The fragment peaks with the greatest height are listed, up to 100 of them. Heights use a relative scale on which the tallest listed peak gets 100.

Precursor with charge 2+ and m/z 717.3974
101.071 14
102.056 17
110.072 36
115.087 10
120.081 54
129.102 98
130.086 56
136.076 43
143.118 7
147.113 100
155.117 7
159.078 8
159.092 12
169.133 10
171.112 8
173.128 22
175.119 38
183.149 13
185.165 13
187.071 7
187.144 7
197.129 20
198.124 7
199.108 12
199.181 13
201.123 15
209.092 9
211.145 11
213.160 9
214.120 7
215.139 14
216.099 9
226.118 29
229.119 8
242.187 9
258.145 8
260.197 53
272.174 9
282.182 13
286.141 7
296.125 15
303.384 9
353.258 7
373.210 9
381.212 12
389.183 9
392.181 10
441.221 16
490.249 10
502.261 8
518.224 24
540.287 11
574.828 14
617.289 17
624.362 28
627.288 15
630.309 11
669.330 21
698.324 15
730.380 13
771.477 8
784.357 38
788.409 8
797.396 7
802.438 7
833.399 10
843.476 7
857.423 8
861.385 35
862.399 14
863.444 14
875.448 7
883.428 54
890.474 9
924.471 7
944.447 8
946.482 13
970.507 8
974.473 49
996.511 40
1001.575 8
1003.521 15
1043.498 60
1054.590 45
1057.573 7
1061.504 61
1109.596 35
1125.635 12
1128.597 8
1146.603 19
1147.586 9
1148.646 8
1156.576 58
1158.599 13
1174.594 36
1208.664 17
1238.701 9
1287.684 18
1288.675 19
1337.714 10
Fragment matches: y(1)+ +K at 147.113 | y(2)+ +L at 260.197 | y(8)+ at 1001.575 | y(9)+ +F at 1148.646 | y(9)++ at 574.828 | y(10)++ +V at 624.362 | b(2)+ +AD at 187.071 | b(3)+ +V at 286.141 | b(5)+ +FH(cam) at 627.288 | b(6)+ +A at 698.324 | b(7)+ +Y at 861.385 | b(8)+ +L at 974.473 | b(9)+ +S at 1061.504 | b(10)+ +L at 1174.594 | b(11)+ +L at 1287.684 | y(1)-H2O+ at 129.102 | y(1)-NH3+ at 130.086 | y(2)-H2O+ at 242.187 | b(9)-H2O+ at 1043.498 | b(10)-H2O+ at 1156.576 | a(2)+ at 159.078 | a(3)+ at 258.145 | a(7)+ at 833.399 | a(8)+ at 946.482 | int. LS-CO at 173.128 | int. LS at 201.123 | immonium H at 110.072 | immonium F at 120.081 | immonium Y at 136.076
Sequence: ADVFH(cam)AYLSLLK
Confidence: 0.90
Other contenders: nothing close
Modified residues: carbamidomethylation on H5 | Formula: C68H104N16O18 | Theoretical neutral mass: 1432.7715 Da | Error: +6.1 ppm | Explained intensity: 49% | Backbone bonds with an ion: 10 of 11 | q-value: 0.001 | Protein: Cullin-associated NEDD8-dissociated protein 1 (CAND1, Q86VP6) | Taxon: Homo sapiens | Order not shown by the fragments: A1-D2

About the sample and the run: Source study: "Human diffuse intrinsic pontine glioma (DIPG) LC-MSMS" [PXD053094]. organism=Homo sapiens. Recorded for this sample: material: anti-Flag immunoprecipitate from whole-cell lysate; extract: Flag affinity pull-down, SDS-PAGE gel bands. Proteins were proteolysed with trypsin. The spectra come from Q Exactive HF, and fragmentation was by HCD.